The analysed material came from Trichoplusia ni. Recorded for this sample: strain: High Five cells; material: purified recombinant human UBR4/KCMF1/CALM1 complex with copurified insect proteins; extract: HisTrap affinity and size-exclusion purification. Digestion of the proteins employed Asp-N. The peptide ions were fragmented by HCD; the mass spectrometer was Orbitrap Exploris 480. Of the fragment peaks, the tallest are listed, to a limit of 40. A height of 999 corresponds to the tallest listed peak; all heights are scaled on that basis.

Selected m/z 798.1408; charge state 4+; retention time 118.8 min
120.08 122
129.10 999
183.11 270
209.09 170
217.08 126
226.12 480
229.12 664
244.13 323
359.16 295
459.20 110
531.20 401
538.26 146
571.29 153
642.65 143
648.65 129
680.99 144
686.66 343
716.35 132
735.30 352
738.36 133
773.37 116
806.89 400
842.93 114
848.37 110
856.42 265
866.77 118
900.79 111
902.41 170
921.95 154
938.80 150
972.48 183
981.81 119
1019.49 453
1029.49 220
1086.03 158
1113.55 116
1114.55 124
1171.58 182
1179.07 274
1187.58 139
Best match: DKDGN[+0.9840]GFISAAELRHVMTNLGEKLTDEEV (95%)
Precursor error: +1.4 ppm; From protein: Calmodulin isoform X1 (LOC113505800, A0A7E5WVW2); Taxon: Trichoplusia ni
Explained peaks: 1019.49 y9 | 1171.58 y21 2+ | 244.13 b2 | 359.16 b3 | 531.20 b5 | 735.30 b7 | 848.37 b8 | 738.36 b14 2+ | 806.89 b15 2+ | 538.26 b15 3+ | 856.42 b16 2+ | 571.29 b16 3+ | 921.95 b17 2+ | 648.65 b18 3+ | 1029.49 b19 2+ | 686.66 b19 3+ | 1086.03 b20 2+ | 1114.55 b21 2+ | 1179.07 b22 2+ | 866.77 b24 3+ | 938.80 b26 3+ | 981.81 b27 3+ | 229.12 y2-H2O | 226.12 b2-H2O | 459.20 b9-H2O 2+ | 217.08 internal TD | 120.08 immonium F